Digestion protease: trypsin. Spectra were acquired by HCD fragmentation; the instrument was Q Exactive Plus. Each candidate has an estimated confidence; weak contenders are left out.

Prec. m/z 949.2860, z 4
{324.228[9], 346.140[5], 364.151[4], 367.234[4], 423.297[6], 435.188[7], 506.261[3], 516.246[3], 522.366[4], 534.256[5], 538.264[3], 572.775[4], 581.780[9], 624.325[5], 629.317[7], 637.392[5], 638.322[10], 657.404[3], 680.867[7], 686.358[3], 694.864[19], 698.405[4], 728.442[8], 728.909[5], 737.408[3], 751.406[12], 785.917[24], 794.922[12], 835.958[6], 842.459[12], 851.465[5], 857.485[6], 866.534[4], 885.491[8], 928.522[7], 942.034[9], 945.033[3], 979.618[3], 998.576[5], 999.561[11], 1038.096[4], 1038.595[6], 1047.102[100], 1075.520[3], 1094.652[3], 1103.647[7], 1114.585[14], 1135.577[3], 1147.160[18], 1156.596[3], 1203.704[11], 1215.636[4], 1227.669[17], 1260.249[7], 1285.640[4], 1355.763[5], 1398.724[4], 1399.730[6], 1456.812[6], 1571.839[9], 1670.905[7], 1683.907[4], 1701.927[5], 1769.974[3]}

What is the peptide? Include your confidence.
FSEAVEKFHSILISIPLLVVDTKLDAAEAQQLLR
Certainty: 0.99

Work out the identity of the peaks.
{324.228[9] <internal-IPL>, 346.140[5] <b3-18>, 364.151[4] <b3>, 367.234[4] <unknown>, 423.297[6] <internal-PLLV>, 435.188[7] <b4>, 506.261[3] <a5>, 516.246[3] <b5-18>, 522.366[4] <internal-PLLVV>, 534.256[5] <b5>, 538.264[3] <b9^2>, 572.775[4] <b10-18^2>, 581.780[9] <b10^2>, 624.325[5] <unknown>, 629.317[7] <b11-18^2>, 637.392[5] <internal-PLLVVD>, 638.322[10] <b11^2>, 657.404[3] <y5>, 680.867[7] <unknown>, 686.358[3] <unknown>, 694.864[19] <b12^2>, 698.405[4] <y19^3>, 728.442[8] <y6>, 728.909[5] <y13^2>, 737.408[3] <unknown>, 751.406[12] <b13^2>, 785.917[24] <b14-18^2>, 794.922[12] <b14^2>, 835.958[6] <y15^2>, 842.459[12] <b15-18^2>, 851.465[5] <b15^2>, 857.485[6] <y7>, 866.534[4] <unknown>, 885.491[8] <y16^2>, 928.522[7] <y8>, 942.034[9] <y17^2>, 945.033[3] <precursor-17^4>, 979.618[3] <unknown>, 998.576[5] <y18^2>, 999.561[11] <y9>, 1038.096[4] <y19-18^2>, 1038.595[6] <y19-17^2>, 1047.102[100] <y19^2>, 1075.520[3] <b9>, 1094.652[3] <unknown>, 1103.647[7] <y20^2>, 1114.585[14] <y10>, 1135.577[3] <unknown>, 1147.160[18] <y21^2>, 1156.596[3] <unknown>, 1203.704[11] <y22^2>, 1215.636[4] <unknown>, 1227.669[17] <y11>, 1260.249[7] <y23^2>, 1285.640[4] <unknown>, 1355.763[5] <y12>, 1398.724[4] <unknown>, 1399.730[6] <unknown>, 1456.812[6] <y13>, 1571.839[9] <y14>, 1670.905[7] <y15>, 1683.907[4] <b15-18>, 1701.927[5] <b15>, 1769.974[3] <y16>}

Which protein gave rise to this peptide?
Coatomer subunit alpha (alphaCOP, O77285), residues 1032 to 1065.

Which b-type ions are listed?
b3, b4, b5, b9, b10, b11, b12, b13, b14 and b15.

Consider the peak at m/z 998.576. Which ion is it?
m/z 998.576 is y18^2: the last 18 residues (LLVVDTKLDAAEAQQLLR), charge 2+.

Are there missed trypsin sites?
Number missed: 2, directly after K7 and K23.